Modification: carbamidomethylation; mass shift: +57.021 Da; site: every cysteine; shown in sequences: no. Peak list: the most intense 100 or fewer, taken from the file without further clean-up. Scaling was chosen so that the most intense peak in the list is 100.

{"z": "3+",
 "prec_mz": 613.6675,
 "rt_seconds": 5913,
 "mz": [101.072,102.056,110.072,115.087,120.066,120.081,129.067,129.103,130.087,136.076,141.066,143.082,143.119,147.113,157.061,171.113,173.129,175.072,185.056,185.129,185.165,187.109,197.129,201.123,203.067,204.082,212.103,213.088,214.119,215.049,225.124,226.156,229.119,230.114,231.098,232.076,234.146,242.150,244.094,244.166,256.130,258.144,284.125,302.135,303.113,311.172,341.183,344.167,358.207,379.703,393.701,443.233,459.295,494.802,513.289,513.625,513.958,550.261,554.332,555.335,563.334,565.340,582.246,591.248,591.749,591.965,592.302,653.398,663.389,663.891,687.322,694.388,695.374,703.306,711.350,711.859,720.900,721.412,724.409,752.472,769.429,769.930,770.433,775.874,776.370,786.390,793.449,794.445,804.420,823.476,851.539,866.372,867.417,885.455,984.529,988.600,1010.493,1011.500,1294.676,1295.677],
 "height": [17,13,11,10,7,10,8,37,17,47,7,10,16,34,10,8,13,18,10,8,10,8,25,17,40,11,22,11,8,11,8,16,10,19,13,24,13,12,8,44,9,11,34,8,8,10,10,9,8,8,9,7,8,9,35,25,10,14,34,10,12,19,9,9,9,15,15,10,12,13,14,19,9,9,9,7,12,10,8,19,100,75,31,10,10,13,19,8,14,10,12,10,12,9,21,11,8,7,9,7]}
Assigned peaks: 147.11 y1 +K; 244.17 y2 +P; 358.21 y3 +N; 554.33 y5 +PV; 653.40 y6 +V; 752.47 y7 +V; 851.54 y8 +V; 988.60 y9 +H; 494.80 y9^2+; 563.33 y10^2+ +H; 663.39 y12^2+ +TV; 720.90 y13^2+ +D; 769.43 y14^2+ +P; 513.29 y14^3+; 203.07 b2 +DS; 302.14 b3 +V; 129.10 y1-H2O; 130.09 y1-NH3; 226.16 y2-H2O; 341.18 y3-NH3; 185.06 b2-H2O; 284.13 b3-H2O; 175.07 a2; 311.17 PVN internal; 550.26 PDTVH internal; 687.32 PDTVHH internal; 110.07 H immonium; 513.63 y14^3+ isotope; 513.96 y14^3+ 2nd isotope; 555.34 y5 isotope; 663.89 y12^2+ isotope; 769.93 y14^2+ isotope; 770.43 y14^2+ 2nd isotope
Assignment: DSVPDTVHHVVVPVNPK
Estimated confidence: 0.99
Also possible: none close
Modifications: none
Elemental formula: C82H131N23O25
Theoretical neutral mass: 1837.9686 Da
Error: +6.5 ppm
Cleavages seen: 13 of 16
Protein's organism: Homo sapiens
Neutral mass: 1837.981 Da
Residues the ladder does not order: D1-S2, T6-V7, P13-V14

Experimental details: The biological material was derived from Homo sapiens. Sample details: material: colorectal tissue, microdissected cells (FFPE); clinical group: adenoma. Peptide fragmentation: HCD.